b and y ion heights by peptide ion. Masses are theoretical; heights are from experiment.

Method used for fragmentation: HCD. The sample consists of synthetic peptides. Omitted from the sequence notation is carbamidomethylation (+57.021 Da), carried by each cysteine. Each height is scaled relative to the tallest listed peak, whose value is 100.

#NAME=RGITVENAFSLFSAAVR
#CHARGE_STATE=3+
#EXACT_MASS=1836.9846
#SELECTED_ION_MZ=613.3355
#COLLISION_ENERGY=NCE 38
mass	rel. int.	assignment
175.119	31	y1+
274.187	6	y2+
325.685	1	y6++
327.214	4	b3+
328.690	4	b6++
345.224	11	y3+
385.711	5	b7++
416.262	25	y4+
421.230	18	b8++
428.262	13	b4+
503.294	70	y5+
527.330	39	b5+
650.362	100	y6+
656.373	54	b6+
763.446	34	y7+
770.416	67	b7+
841.449	63	y16++
841.453	63	b8+
850.478	77	y8+
988.521	8	b9+
997.547	22	y9+
1068.584	1	y10+
1075.553	11	b10+
1188.637	5	b11+
$$$$

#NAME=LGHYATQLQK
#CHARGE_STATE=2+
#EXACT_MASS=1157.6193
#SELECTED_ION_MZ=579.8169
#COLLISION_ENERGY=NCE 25
mass	rel. int.	assignment
147.113	18	y1+
171.113	1	b2+
275.171	6	y2+
308.172	29	b3+
386.193	1	b7++
388.255	4	y3+
442.735	2	b8++
471.235	10	b4+
494.764	100	y8++
506.764	3	b9++
516.314	2	y4+
523.275	26	y9++
542.272	8	b5+
617.362	10	y5+
643.320	3	b6+
688.399	25	y6+
771.378	7	b7+
851.462	34	y7+
884.462	9	b8+
988.521	2	y8+
1012.521	12	b9+
1045.542	1	y9+
$$$$

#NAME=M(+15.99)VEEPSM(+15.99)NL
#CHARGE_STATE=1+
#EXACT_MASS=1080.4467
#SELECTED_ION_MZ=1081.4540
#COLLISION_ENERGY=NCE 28
mass	rel. int.	assignment
247.111	5	b2+
376.154	5	b3+
393.180	5	y3+
480.212	3	y4+
505.196	9	b4+
577.265	100	y5+
689.281	2	b6+
706.308	8	y6+
835.350	3	y7+
836.316	3	b7+
950.359	3	b8+
$$$$

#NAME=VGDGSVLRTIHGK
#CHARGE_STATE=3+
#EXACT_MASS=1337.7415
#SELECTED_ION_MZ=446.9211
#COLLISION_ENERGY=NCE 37
mass	rel. int.	assignment
147.113	27	y1+
157.097	22	b2+
204.134	100	y2+
272.124	3	b3+
341.193	50	y3+
412.759	5	y7++
416.178	2	b5+
454.277	3	y4+
505.809	5	y9++
534.320	37	y10++
555.325	7	y5+
591.833	10	y11++
620.344	43	y12++
628.330	4	b7+
711.426	11	y6+
824.510	25	y7+
923.578	12	y8+
1010.611	5	y9+
1067.632	5	y10+
$$$$

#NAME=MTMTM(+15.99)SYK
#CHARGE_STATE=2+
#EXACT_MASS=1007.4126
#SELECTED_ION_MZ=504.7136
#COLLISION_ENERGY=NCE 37
mass	rel. int.	assignment
147.113	43	y1+
233.095	82	b2+
310.176	54	y2+
397.208	83	y3+
465.184	5	b4+
544.244	38	y4+
612.219	5	b5+
645.291	100	y5+
776.332	90	y6+
877.379	70	y7+
$$$$

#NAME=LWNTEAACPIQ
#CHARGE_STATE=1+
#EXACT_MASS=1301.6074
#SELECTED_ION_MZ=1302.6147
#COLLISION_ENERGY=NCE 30
mass	rel. int.	assignment
300.171	55	b2+
357.213	100	y3+
414.214	44	b3+
515.261	28	b4+
517.244	100	y4+
644.304	22	b5+
715.341	28	b6+
786.378	45	b7+
946.409	41	b8+
$$$$

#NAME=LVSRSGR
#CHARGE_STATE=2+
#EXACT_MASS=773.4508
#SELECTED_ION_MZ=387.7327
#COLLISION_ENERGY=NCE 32
mass	rel. int.	assignment
175.119	100	y1+
213.160	19	b2+
272.166	8	b5++
281.656	10	y5++
319.172	19	y3+
331.191	15	y6++
562.306	7	y5+
661.374	10	y6+
$$$$

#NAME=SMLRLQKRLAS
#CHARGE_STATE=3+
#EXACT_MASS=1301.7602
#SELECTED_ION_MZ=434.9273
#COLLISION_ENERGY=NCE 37
mass	rel. int.	assignment
106.050	20	y1+
219.080	4	b2+
446.272	3	y4+
486.309	7	y8++
488.265	3	b4+
507.305	4	b8++
542.851	100	y9++
574.367	7	y5+
599.366	4	b10++
601.349	4	b5+
608.371	34	y10++
702.426	4	y6+
815.510	14	y7+
$$$$

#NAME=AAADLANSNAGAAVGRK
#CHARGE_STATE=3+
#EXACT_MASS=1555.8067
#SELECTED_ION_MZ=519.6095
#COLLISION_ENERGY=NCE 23
mass	rel. int.	assignment
143.081	43	b2+
147.113	3	y1+
214.119	14	b3+
265.674	1	y5++
301.193	1	y6++
329.146	15	b4+
329.703	1	y7++
360.235	2	y3+
422.243	2	y9++
442.230	15	b5+
459.304	2	y4+
465.759	8	y10++
513.267	17	b6+
522.781	46	y11++
530.341	2	y5+
558.299	100	y12++
614.841	40	y13++
627.310	3	b7+
658.399	2	y7+
672.355	53	y14++
707.873	96	y15++
743.392	8	y16++
$$$$

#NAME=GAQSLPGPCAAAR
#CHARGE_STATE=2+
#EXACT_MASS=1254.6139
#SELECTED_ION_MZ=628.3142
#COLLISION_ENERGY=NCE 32
mass	rel. int.	assignment
129.066	2	b2+
175.119	2	y1+
257.124	4	b3+
323.160	1	y6++
344.156	5	b4+
388.230	1	y4+
400.198	8	y8++
456.740	1	y9++
457.241	2	b5+
645.314	2	y6+
702.335	5	y7+
799.388	100	y8+
912.472	3	y9+
999.504	6	y10+
$$$$

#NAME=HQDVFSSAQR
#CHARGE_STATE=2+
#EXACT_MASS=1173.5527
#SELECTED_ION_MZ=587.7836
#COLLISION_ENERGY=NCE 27
mass	rel. int.	assignment
175.119	6	y1+
266.125	55	b2+
303.178	2	y2+
348.177	1	y6++
374.215	3	y3+
381.152	15	b3+
461.247	7	y4+
480.220	14	b4+
519.254	12	y9++
548.279	19	y5+
627.289	6	b5+
695.347	31	y6+
714.321	2	b6+
794.416	23	y7+
801.353	1	b7+
872.390	2	b8+
909.442	100	y8+
1000.448	3	b9+
1037.501	59	y9+
$$$$

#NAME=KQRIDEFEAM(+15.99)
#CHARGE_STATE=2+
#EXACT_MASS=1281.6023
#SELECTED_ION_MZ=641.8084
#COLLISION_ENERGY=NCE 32
mass	rel. int.	assignment
166.053	100	y1+
237.090	69	y2+
257.161	1	b2+
321.190	3	b5++
366.133	3	y3+
385.711	4	b6++
413.262	7	b3+
459.246	14	b7++
513.201	3	y4+
523.767	29	b8++
526.346	5	b4+
559.285	26	b9++
641.373	33	b5+
770.416	28	b6+
917.484	28	b7+
1026.456	4	y8+
1046.526	86	b8+
1117.564	36	b9+
1154.515	5	y9+
$$$$

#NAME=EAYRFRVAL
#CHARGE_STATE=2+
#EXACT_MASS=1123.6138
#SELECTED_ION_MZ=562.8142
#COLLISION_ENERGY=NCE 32
mass	rel. int.	assignment
132.102	27	y1+
201.087	18	b2+
203.139	32	y2+
302.207	3	y3+
364.150	1	b3+
381.243	4	y6++
412.214	54	b6++
458.309	16	y4+
461.748	13	b7++
462.774	8	y7++
497.267	55	b8++
498.293	100	y8++
520.251	13	b4+
605.377	57	y5+
667.320	3	b5+
761.478	1	y6+
823.421	1	b6+
924.541	1	y7+
$$$$

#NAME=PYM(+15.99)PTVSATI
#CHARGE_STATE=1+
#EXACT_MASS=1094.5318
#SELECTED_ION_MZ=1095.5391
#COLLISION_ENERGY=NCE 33
mass	rel. int.	assignment
233.150	2	y2+
261.123	44	b2+
304.187	1	y3+
391.219	1	y4+
408.159	100	b3+
490.287	1	y5+
505.212	3	b4+
606.259	9	b5+
688.388	16	y7+
705.328	5	b6+
792.360	3	b7+
835.423	2	y8+
863.397	1	b8+
964.444	1	b9+
$$$$